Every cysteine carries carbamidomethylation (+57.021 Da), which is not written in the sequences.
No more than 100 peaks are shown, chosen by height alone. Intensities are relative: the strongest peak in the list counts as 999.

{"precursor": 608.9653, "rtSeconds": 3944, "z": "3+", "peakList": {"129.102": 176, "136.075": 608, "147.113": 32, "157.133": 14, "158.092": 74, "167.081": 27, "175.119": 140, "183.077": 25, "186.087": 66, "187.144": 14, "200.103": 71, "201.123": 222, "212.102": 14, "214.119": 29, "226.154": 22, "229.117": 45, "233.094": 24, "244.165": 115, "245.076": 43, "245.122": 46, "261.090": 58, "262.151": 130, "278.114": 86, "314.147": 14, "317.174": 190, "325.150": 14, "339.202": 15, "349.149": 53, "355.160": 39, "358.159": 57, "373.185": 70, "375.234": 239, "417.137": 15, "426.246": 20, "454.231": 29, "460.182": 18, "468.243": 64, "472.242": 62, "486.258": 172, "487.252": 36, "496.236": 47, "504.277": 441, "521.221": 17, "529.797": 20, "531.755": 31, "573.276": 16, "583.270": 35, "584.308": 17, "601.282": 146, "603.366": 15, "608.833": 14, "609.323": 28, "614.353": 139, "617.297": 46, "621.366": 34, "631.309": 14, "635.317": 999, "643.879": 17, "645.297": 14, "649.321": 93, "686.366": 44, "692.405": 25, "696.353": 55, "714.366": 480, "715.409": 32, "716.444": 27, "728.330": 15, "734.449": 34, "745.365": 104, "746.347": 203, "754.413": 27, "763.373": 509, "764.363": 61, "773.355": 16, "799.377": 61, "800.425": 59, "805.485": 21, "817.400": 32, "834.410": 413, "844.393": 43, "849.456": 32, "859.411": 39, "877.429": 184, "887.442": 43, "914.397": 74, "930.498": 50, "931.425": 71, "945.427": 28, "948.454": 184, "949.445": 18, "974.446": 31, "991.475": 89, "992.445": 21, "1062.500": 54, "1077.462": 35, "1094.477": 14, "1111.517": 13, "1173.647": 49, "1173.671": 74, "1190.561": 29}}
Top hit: DLKDELYNAQMELSR
Estimated confidence: confident
Elemental formula: C77H125N21O28S | Precursor mass error: +0.9 ppm | Bonds covered: 12 of 14 | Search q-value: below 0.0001 | Protein: Myosin type II heavy chain (SMACR_01243, A0A8S8ZIF4) | Measured neutral mass: 1823.874 Da | Residues the ladder does not order: D1-L2, K3-D4
Peaks accounted for: y1 at 175.119; y2 at 262.151; y3 at 375.234; y4 at 504.277; y5 at 635.317; y6 at 763.373; y7 at 834.410; y8 at 948.454; y9 at 1111.517; b2 at 229.117; b4 at 472.242; b5 at 601.282; b6 at 714.366; b7 at 877.429; b8 at 991.475; b8 2+ at 496.236; b9 at 1062.500; b9 2+ at 531.755; b10 at 1190.561; y1-NH3 at 158.092; y2-NH3 at 245.122; y4-NH3 at 487.252; y6-H2O at 745.365; y6-NH3 at 746.347; y6-H2O 2+ at 373.185; y8-NH3 at 931.425; b3-H2O at 339.202; b4-H2O at 454.231; b5-H2O at 583.270; b6-H2O at 696.353; b7-H2O at 859.411; b8-NH3 at 974.446; a2 at 201.123; a6 at 686.366; int. NA at 186.087; int. AQ at 200.103; int. ME-CO at 233.094; int. DE at 245.076; int. ME at 261.090; int. YN at 278.114; int. NAQ at 314.147; int. YNA at 349.149; int. DEL at 358.159; int. AQME at 460.182; int. LKDE at 486.258; int. DELY at 521.221; immonium Y at 136.075

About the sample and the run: The biological source of the sample is Sordaria macrospora. Sample details: strain: R19027 (wild type); genotype: wild type; genome: PRJNA391581; material: mycelium; time: 7 days; medium: BMM liquid medium; method: trypsin digestion, pH 8. The sample was digested using trypsin.